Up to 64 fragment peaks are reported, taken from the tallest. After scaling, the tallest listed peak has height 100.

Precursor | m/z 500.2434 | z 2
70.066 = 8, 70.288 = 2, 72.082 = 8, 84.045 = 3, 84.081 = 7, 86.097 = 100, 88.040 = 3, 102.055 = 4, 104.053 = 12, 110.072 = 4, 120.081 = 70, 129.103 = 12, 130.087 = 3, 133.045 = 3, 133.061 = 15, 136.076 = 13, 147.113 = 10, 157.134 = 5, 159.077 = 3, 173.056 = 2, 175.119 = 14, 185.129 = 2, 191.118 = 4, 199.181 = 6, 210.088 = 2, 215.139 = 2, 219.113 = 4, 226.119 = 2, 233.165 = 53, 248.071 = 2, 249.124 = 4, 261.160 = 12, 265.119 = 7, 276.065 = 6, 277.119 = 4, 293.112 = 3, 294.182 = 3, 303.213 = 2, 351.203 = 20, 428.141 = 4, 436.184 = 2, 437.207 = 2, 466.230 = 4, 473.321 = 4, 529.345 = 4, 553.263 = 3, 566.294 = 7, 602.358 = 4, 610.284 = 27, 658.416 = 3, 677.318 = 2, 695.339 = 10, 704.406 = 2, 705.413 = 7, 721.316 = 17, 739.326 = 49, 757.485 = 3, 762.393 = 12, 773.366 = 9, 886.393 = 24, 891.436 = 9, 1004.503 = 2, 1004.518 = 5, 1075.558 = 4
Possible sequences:
1) LFEGSDGFK	99%
Calculated monoisotopic mass: 998.4709 Da
Precursor mass error: +1.3 ppm
Bonds covered: 8 of 8
Peak assignments:
70.066 = 8 ?, 70.288 = 2 ?, 72.082 = 8 ?, 84.045 = 3 imm. E-H2O, 84.081 = 7 imm. K-NH3, 86.097 = 100 imm. L/I, 88.040 = 3 imm. D, 102.055 = 4 imm. E, 104.053 = 12 ?, 110.072 = 4 ?, 120.081 = 70 imm. F, 129.103 = 12 y1-H2O, 130.087 = 3 y1-NH3, 133.045 = 3 ?, 133.061 = 15 ?, 136.076 = 13 ?, 147.113 = 10 y1, 157.134 = 5 ?, 159.077 = 3 ?, 173.056 = 2 internal DG, 175.119 = 14 ?, 185.129 = 2 ?, 191.118 = 4 ?, 199.181 = 6 ?, 210.088 = 2 ?, 215.139 = 2 ?, 219.113 = 4 ?, 226.119 = 2 ?, 233.165 = 53 a2, 248.071 = 2 ?, 249.124 = 4 internal FE-CO, 261.160 = 12 b2, 265.119 = 7 ?, 276.065 = 6 ?, 277.119 = 4 internal FE, 293.112 = 3 ?, 294.182 = 3 y2, 303.213 = 2 ?, 351.203 = 20 y3, 428.141 = 4 ?, 436.184 = 2 ?, 437.207 = 2 ?, 466.230 = 4 y4, 473.321 = 4 ?, 529.345 = 4 ?, 553.263 = 3 y5, 566.294 = 7 ?, 602.358 = 4 ?, 610.284 = 27 y6, 658.416 = 3 ?, 677.318 = 2 ?, 695.339 = 10 ?, 704.406 = 2 ?, 705.413 = 7 ?, 721.316 = 17 y7-H2O, 739.326 = 49 y7, 757.485 = 3 ?, 762.393 = 12 ?, 773.366 = 9 ?, 886.393 = 24 y8, 891.436 = 9 ?, 1004.503 = 2 ?, 1004.518 = 5 ?, 1075.558 = 4 ?

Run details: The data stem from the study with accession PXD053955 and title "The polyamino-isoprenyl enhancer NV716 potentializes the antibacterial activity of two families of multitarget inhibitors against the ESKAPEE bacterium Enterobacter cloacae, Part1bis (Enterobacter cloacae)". This one is from Enterobacter cloacae. Conditions of this sample: strain: ATCC 23355; material: cell lysate; extract: streptavidin enrichment of click-labelled proteins. Protein cleavage by trypsin. Acquisition instrument: Q Exactive Plus. Charge deconvolution was applied to those fragments whose charge was readable.